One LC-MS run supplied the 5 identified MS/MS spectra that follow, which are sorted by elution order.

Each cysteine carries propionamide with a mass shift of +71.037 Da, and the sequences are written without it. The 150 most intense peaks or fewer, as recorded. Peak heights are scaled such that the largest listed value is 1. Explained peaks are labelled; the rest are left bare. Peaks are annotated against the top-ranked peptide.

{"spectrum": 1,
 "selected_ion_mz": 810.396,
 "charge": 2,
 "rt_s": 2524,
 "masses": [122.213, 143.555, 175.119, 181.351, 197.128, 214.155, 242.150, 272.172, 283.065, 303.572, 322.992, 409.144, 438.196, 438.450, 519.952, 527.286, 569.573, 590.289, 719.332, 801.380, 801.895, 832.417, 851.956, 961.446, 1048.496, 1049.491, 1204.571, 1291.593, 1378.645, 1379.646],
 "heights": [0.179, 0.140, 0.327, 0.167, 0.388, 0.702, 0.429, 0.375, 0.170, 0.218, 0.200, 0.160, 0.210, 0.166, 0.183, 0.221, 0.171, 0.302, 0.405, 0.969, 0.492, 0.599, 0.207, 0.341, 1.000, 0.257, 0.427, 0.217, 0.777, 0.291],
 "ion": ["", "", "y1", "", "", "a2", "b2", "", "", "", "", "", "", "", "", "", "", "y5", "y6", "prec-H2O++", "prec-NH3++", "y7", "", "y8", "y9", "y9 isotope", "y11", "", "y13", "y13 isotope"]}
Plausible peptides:
* QLSSGVSEIQ(deam)QTADR (confidence 0.95)
Modifications: deamidation on Q10 | Measured neutral mass: 1618.777 Da

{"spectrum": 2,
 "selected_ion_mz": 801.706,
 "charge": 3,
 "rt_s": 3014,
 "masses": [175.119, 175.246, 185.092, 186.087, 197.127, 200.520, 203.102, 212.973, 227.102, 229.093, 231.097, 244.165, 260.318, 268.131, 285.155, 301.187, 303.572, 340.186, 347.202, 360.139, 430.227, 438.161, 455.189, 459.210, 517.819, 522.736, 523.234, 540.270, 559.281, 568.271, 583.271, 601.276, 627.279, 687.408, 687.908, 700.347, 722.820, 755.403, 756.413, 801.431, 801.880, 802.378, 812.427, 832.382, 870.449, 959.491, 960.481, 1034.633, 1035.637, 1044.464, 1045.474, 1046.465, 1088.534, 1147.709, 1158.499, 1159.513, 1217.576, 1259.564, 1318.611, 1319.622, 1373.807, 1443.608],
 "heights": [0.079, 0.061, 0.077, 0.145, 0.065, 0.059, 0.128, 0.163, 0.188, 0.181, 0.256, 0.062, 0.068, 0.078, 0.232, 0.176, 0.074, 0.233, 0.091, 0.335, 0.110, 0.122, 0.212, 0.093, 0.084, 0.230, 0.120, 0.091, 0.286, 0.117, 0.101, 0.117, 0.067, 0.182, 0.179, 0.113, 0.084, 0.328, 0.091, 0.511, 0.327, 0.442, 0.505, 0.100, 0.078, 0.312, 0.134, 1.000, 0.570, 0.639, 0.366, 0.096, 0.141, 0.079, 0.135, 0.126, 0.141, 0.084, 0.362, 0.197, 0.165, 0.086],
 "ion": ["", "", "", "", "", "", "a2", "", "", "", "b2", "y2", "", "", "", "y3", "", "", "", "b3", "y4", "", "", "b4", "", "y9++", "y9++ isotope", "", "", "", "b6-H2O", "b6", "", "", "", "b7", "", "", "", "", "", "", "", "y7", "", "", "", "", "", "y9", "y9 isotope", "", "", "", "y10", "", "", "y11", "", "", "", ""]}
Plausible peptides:
* TEEVAAVTTGPSTNPDSEWEGPK with an M+1 precursor (confidence 0.99)
Modifications: none | Measured neutral mass: 2402.096 Da (M+1 peak)

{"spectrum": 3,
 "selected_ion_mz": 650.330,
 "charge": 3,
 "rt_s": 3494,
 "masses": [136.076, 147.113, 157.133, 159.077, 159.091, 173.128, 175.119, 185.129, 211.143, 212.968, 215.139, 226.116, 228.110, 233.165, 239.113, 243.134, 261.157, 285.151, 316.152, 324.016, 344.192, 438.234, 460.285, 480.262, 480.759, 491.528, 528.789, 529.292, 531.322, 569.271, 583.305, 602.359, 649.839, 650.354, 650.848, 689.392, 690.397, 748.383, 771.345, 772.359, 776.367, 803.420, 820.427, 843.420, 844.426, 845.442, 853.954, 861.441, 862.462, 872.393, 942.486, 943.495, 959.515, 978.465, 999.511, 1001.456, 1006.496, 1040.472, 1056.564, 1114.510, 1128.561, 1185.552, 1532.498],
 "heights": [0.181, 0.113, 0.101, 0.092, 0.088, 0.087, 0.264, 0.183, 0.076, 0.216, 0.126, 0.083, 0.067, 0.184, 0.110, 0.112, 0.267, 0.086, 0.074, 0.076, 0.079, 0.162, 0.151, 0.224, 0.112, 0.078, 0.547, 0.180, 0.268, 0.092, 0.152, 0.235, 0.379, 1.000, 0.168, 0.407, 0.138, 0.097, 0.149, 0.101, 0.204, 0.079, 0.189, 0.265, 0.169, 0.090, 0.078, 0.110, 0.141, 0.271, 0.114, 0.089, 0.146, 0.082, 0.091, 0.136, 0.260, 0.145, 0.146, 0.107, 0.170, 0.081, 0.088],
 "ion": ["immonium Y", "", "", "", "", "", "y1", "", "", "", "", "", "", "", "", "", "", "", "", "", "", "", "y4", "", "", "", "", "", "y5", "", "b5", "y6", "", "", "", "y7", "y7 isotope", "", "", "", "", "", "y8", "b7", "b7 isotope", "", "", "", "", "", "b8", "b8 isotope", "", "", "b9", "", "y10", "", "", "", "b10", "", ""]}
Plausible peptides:
* KLDPEPYVGEMSAATLAR with an M+1 precursor (confidence 0.99)
Modifications: none | Measured neutral mass: 1947.968 Da (M+1 peak)

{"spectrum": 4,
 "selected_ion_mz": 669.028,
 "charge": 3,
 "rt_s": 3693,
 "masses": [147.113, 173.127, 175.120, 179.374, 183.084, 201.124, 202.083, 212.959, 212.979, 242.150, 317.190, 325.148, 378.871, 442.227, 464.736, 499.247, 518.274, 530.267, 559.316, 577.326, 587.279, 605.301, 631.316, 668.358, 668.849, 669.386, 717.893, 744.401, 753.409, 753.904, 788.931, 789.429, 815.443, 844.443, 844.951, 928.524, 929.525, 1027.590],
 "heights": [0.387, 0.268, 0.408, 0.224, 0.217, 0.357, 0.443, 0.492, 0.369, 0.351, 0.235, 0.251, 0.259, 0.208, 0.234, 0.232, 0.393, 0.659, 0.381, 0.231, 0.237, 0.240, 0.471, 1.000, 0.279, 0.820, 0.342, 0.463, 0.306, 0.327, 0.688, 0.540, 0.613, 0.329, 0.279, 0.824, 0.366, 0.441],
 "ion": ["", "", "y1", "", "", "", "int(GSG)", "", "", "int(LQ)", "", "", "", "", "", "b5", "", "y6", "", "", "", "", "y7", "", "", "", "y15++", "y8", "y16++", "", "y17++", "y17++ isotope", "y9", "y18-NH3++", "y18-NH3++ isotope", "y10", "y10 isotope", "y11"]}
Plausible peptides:
* ADLQAAAAQHVLALTGSGPGR with an M+1 precursor (confidence 0.99)
Modifications: none | Measured neutral mass: 2004.062 Da (M+1 peak)

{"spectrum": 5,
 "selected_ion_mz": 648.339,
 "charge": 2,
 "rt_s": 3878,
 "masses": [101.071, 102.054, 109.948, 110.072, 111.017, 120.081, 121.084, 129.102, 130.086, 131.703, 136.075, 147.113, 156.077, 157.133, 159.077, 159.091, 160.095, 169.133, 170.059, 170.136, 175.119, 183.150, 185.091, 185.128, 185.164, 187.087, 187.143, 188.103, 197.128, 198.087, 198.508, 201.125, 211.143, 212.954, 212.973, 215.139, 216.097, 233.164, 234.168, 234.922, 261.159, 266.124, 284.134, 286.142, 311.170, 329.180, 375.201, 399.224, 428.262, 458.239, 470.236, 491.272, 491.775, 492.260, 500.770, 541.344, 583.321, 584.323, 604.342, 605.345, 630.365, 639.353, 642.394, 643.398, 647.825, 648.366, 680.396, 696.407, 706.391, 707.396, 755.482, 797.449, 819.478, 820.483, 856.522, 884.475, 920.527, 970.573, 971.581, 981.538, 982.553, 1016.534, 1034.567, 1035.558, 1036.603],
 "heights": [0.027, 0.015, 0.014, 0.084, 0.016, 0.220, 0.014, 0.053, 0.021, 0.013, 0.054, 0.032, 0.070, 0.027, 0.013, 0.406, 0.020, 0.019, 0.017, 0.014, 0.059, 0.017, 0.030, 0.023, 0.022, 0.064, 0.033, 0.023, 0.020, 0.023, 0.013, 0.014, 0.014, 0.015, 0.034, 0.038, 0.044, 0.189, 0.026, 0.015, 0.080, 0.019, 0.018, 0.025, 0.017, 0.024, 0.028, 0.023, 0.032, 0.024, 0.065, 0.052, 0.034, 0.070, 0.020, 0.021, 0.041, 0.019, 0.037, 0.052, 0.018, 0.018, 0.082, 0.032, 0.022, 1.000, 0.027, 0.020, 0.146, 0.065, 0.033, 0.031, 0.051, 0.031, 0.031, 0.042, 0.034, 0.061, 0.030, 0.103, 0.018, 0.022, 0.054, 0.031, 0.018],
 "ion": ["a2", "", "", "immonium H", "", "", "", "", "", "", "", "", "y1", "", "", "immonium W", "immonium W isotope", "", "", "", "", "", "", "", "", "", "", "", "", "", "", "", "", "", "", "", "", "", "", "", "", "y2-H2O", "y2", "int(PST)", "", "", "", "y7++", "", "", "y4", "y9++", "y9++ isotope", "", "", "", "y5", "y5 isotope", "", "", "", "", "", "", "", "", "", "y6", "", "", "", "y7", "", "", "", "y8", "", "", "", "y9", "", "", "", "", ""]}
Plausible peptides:
* GAWPSTLLSVQH (confidence 0.99)
Modifications: none | Measured neutral mass: 1294.663 Da | Termini: one end was not made by the enzyme

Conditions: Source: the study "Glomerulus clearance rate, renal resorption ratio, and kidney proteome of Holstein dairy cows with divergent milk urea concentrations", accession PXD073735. The sample originates from Bos taurus. Sample conditions: strain: German Holstein; material: kidney cortex and medulla; medium: total mixed ration, 15% crude protein. Cleavage enzyme: trypsin. Acquired on Q Exactive HF.